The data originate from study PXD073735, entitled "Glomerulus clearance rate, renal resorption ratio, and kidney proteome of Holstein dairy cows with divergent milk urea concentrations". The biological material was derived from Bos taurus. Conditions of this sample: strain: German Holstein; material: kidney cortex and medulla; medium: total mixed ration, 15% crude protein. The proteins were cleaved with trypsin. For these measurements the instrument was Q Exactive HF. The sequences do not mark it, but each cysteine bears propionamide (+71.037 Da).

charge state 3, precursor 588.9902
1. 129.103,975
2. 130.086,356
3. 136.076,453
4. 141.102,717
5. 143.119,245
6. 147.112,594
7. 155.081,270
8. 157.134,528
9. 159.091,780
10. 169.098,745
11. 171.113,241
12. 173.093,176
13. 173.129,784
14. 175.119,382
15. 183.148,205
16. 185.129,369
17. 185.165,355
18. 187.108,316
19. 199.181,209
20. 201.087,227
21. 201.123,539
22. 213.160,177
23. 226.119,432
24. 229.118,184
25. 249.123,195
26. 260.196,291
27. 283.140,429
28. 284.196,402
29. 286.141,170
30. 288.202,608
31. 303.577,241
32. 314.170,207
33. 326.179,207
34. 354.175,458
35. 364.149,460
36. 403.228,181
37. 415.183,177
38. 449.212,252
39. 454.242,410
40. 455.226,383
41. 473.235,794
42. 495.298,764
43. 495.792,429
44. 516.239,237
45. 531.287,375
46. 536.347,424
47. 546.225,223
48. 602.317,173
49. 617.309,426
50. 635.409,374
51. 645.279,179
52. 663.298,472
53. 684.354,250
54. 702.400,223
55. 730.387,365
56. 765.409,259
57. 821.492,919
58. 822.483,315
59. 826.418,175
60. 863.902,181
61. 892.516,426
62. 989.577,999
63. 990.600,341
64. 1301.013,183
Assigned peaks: 989.58 (y8+), 129.10 (y1-H2O+), 821.49 (y6+), 159.09 (immonium W), 495.30 (y8++), 147.11 (y1+), 663.30 (b6+), 364.15 (b3+), 136.08 (immonium Y), 892.52 (y7+), 617.31 (PAWVY internal), 536.35 (y4+), 454.24 (PAWV internal), 635.41 (y5+), 730.39 (PAWVYL internal), 130.09 (y1-NH3+), 260.20 (y2+), 516.24 (b5-H2O+), 314.17 (AEI internal), 249.12 (b2+), 645.28 (b6-H2O+), 415.18 (DVAE internal), 286.14 (DVA internal)
First choice: FTDVAEIPAWVYLLK
Posterior probability: 99%
Molecular formula: C87H129N17O22 | Calculated mass: 1763.9498 Da | Backbone bonds with an ion: 10 of 14 | Organism: Bos taurus | Measured neutral mass: 1763.949 Da | Order not shown by the fragments: F1-T2, V4-E6, Y12-L13